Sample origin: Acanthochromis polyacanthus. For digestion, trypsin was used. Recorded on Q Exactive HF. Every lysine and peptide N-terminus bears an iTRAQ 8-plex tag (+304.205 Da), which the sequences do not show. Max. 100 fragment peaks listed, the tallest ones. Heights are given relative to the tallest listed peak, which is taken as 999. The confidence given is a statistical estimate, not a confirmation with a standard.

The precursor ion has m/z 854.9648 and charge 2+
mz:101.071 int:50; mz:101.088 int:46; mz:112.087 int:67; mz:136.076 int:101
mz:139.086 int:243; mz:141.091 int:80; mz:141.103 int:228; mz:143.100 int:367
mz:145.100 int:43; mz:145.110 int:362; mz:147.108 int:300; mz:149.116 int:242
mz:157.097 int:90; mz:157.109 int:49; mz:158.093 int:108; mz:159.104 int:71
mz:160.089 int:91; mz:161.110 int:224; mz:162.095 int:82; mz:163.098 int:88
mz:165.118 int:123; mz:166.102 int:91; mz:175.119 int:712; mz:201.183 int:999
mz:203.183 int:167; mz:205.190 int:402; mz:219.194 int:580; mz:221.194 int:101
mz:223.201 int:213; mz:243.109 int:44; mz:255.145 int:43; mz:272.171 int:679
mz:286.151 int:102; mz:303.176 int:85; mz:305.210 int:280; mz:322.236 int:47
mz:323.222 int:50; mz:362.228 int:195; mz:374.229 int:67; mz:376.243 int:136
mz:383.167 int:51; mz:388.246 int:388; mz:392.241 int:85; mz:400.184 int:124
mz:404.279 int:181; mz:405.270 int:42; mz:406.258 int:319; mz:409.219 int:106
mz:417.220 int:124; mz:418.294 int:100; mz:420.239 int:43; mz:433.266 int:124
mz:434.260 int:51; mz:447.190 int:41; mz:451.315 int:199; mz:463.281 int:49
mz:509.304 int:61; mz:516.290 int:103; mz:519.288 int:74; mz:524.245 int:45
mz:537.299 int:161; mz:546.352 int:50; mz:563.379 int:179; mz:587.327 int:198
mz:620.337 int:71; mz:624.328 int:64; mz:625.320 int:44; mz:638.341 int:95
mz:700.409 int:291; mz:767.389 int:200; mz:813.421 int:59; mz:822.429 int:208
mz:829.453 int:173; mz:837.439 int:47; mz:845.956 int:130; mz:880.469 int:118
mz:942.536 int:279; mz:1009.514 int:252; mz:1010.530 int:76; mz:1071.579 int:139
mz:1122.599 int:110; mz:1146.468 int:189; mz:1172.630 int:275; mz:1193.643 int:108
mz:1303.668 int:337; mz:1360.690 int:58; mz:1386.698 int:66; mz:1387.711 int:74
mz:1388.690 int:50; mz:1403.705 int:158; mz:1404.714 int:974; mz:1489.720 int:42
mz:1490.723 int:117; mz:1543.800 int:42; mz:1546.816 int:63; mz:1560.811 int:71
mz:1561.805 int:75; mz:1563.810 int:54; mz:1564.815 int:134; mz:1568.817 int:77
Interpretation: TMTELEIAVNQR [99%]
Mods: only the fixed ones
Molecular formula: C65[13C]7H125N20[15N]O24S
Theoretical neutral mass: 1707.9132 Da
Mass error: +1.1 ppm
Share of listed intensity explained: 31%
Backbone bonds with an ion: 11 of 11
Protein's organism: Acanthochromis polyacanthus
Order taken from the database: none
What each peak is: {"101.071": "imm. Q", "112.087": "imm. R-NH3", "157.109": "y_1-H2O", "158.093": "y_1-NH3", "175.119": "y_1", "286.151": "y_2-NH3", "303.176": "y_2", "305.210": "tag ion", "406.258": "b_1", "417.220": "y_3", "509.304": "a_2", "516.290": "y_4", "519.288": "b_2-H2O", "537.299": "b_2", "587.327": "y_5", "620.337": "b_3-H2O", "638.341": "b_3", "700.409": "y_6", "767.389": "b_4", "829.453": "y_7", "845.956": "p-H2O²⁺", "880.469": "b_5", "942.536": "y_8", "1009.514": "b_6", "1071.579": "y_9", "1122.599": "b_7", "1172.630": "y_10", "1193.643": "b_8", "1303.668": "y_11"}